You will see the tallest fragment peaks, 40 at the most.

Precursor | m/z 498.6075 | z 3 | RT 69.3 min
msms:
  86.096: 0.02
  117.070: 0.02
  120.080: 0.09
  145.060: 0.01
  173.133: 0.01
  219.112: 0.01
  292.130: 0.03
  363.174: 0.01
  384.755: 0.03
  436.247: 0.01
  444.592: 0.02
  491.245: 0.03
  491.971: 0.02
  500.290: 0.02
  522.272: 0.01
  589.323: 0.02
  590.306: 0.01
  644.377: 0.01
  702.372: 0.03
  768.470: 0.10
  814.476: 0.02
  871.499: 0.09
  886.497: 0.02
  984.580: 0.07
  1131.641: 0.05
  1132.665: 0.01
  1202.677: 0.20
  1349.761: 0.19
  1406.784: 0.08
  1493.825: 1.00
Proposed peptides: {"SGFAFIGPKAETIR": "99%"}
Modifications: none; Formula: C69H108N18O19; Calculated monoisotopic mass: 1492.8038 Da; Error: -2.1 ppm; Intensity explained: 41%; Measured neutral mass: 1492.801 Da
Annotated peaks: 86.096: L/I immonium, 120.080: F immonium, 145.060: b2, 219.112: int FA, 292.130: b3, 436.247: y8(2+), 500.290: y4-18, 589.323: y5, 814.476: y7, 871.499: y8, 984.580: y9, 1131.641: y10, 1202.677: y11, 1349.761: y12, 1406.784: y13

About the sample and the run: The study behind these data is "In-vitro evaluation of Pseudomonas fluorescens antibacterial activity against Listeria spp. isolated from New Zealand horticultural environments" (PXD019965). The specimen is from Pseudomonas fluorescens. Sample conditions: material: cells; medium: BHI broth; time: 24 h growth; extract: whole-cell lysate, tryptic digest. Digestion enzyme: trypsin. Acquisition instrument: TripleTOF 6600.